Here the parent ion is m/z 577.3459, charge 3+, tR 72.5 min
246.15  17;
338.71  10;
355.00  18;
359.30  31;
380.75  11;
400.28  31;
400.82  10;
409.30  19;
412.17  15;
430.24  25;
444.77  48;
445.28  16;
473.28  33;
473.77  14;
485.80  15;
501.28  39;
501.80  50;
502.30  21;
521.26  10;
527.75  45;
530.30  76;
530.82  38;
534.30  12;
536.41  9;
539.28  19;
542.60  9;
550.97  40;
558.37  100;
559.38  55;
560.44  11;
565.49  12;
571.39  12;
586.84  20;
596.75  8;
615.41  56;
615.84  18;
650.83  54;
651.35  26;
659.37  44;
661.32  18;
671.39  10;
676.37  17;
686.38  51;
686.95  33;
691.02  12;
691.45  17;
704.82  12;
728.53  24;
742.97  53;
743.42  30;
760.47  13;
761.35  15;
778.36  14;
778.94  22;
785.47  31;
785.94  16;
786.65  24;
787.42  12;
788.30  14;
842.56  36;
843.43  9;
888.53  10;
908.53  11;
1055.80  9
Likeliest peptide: (+304.21)-GVVVTGAGGGIGAALAR (confidence 0.99)
Elemental formula: C69[13C]7H133N21[15N]2O22; Mass error: -0.7 ppm; Matched intensity: 52%; Bond coverage: 12 of 16; Protein's organism: Streptomyces formicae; Observed mass: 1729.016 Da; Order taken from the database: G1-V4, G6-A7
Assigned peaks:
- y2, 246.15
- y3, 359.30
- y4, 430.24
- y5, 501.28
- y6, 558.37
- y7, 671.39
- y8, 728.53
- y9, 785.47
- y10, 842.56
- y12++, 485.80
- y13++, 536.41
- b4, 659.37
- b5, 760.47
- b7, 888.53
- b8++, 473.28
- b9++, 501.80
- b10++, 530.30
- b11++, 586.84
- b12++, 615.41
- b13++, 650.83
- b14++, 686.38
- b15++, 742.97
- b16++, 778.94
- precursor-H2O+++, 571.39
- y10 13C, 843.43

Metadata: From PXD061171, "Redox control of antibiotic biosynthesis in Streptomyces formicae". Organism: Streptomyces formicae. The sample: material: whole-cell biomass; medium: SFM agar; time: 5 days growth. The protein sample was treated with trypsin for digestion. Tandem mass spectra were obtained on Orbitrap Eclipse by means of CID fragmentation. Low-resolution MS/MS; allow 0.5 m/z on fragment masses.